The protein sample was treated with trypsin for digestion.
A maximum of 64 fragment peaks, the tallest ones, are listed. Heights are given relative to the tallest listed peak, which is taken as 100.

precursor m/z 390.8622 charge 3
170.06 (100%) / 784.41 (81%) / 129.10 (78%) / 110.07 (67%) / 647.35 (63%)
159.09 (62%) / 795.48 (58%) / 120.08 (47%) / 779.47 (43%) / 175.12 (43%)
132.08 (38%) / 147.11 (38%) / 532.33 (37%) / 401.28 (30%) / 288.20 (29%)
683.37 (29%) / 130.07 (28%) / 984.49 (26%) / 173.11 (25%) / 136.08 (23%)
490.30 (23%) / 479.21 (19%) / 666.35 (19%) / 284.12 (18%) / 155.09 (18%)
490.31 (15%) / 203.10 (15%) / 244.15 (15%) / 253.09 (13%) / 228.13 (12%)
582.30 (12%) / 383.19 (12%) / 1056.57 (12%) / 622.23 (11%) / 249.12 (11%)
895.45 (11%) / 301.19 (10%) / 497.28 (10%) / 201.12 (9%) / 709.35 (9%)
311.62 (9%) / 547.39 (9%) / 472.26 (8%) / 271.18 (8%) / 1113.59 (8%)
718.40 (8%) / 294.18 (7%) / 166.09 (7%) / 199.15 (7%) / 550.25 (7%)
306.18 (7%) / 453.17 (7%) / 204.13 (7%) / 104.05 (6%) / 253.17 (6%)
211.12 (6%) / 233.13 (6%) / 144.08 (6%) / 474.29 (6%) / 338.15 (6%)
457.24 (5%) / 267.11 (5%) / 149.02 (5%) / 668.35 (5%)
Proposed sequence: WAEHDMIIR
Estimated probability: 0.80
Alternative assignments: WAEHDMILR, probability 0.15
The I/L forms fit the peaks equally well.
Neutral mass: 1169.565 Da
Identified fragments (first sequence): y6 784.41 | immonium H 110.07 | y5 647.35 | immonium W 159.09 | y1 175.12 | y4 532.33 | y3 401.28 | y2 288.20 | y8 984.49 | y7-H2O 895.45 | y2-NH3 271.18 | internal-AEHD 453.17 | immonium M 104.05 | internal-AEH 338.15 | y7++ 457.24